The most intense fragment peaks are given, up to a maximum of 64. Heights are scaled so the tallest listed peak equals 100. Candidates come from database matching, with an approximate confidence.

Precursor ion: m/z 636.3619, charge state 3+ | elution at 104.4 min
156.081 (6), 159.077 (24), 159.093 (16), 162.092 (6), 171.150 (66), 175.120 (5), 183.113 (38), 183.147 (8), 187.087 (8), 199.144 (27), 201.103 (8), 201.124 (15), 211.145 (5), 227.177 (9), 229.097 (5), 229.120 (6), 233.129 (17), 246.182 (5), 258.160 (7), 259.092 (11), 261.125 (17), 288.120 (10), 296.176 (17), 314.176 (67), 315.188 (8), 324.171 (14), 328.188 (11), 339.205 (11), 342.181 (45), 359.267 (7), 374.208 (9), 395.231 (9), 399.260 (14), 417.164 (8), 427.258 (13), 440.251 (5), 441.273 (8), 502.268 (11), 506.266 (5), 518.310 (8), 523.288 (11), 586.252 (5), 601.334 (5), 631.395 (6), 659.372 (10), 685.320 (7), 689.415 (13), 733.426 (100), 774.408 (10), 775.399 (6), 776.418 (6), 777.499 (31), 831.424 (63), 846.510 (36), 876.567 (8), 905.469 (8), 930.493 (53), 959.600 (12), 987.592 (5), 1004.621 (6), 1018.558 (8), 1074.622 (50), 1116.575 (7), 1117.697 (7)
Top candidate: SAEELPYLQVPLHAVIK [strong, 90%]
Mods: none
Bond coverage: 9 of 16
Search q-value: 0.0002
Precursor neutral mass: 1906.064 Da
Peak labels:
156.081 6 none
159.077 24 b2
159.093 16 none
162.092 6 none
171.150 66 none
175.120 5 none
183.113 38 none
183.147 8 none
187.087 8 none
199.144 27 none
201.103 8 none
201.124 15 none
211.145 5 none
227.177 9 none
229.097 5 none
229.120 6 none
233.129 17 none
246.182 5 none
258.160 7 none
259.092 11 none
261.125 17 none
288.120 10 b3
296.176 17 none
314.176 67 none
315.188 8 none
324.171 14 none
328.188 11 none
339.205 11 none
342.181 45 none
359.267 7 y3
374.208 9 none
395.231 9 none
399.260 14 none
417.164 8 b4
427.258 13 none
440.251 5 none
441.273 8 none
502.268 11 none
506.266 5 none
518.310 8 none
523.288 11 none
586.252 5 none
601.334 5 none
631.395 6 none
659.372 10 none
685.320 7 none
689.415 13 y12(2+)
733.426 100 none
774.408 10 none
775.399 6 none
776.418 6 none
777.499 31 y7
831.424 63 none
846.510 36 none
876.567 8 y8
905.469 8 none
930.493 53 none
959.600 12 none
987.592 5 y9-NH3
1004.621 6 y9
1018.558 8 none
1074.622 50 none
1116.575 7 none
1117.697 7 y10
Further peaks fit a co-eluting peptide: VVDILPIQTFK, 2+, precursor 636.88. Ions: b2 199.144, y3 395.231, b4 427.258, y4 523.288, y6 733.426, y7 846.510, y8 959.600, y9 1074.622

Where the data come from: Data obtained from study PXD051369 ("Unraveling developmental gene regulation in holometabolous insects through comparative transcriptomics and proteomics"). Sampled organism(s): Bombyx mori. Sample details: material: whole animal; time: pupa, day 3 post-pupation; stage: pupa. Proteins were proteolysed with trypsin. Acquisition: HCD on Orbitrap Exploris 480.